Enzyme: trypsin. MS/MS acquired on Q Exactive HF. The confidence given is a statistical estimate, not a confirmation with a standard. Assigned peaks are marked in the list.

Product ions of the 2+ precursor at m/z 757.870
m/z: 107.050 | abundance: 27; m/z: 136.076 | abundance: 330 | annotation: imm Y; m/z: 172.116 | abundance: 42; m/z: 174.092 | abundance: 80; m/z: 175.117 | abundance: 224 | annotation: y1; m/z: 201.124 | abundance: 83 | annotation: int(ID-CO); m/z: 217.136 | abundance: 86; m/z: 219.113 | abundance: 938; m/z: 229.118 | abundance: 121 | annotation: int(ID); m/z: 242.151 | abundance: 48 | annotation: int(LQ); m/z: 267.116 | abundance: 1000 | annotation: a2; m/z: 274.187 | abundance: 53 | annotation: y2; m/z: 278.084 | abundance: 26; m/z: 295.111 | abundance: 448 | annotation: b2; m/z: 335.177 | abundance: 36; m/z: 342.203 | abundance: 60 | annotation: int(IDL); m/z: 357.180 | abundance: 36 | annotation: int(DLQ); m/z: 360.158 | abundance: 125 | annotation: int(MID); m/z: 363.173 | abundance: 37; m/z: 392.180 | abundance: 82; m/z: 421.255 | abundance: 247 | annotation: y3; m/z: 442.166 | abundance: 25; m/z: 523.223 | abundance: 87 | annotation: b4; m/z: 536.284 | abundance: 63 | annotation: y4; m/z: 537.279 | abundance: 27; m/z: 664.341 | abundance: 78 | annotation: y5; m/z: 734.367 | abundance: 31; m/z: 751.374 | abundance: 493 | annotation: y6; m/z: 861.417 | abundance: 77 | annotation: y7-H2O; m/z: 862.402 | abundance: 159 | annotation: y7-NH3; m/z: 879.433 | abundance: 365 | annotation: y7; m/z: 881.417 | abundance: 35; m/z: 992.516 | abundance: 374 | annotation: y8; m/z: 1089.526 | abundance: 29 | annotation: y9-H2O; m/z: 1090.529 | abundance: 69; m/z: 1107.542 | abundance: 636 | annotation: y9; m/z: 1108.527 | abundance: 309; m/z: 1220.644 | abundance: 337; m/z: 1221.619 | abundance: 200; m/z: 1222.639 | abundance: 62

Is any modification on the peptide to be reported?
No reportable modification.

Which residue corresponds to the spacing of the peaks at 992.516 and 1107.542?
The match is aspartate (D): gap 115.026, residue mass 115.027.

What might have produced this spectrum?
YMIDLQSQDFVR
Probability correct: 99%

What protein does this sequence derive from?
Oligopeptide transport system permease protein AmiC (amiC, P0A4M7), residues 382 to 393.

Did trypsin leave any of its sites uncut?
No site was missed.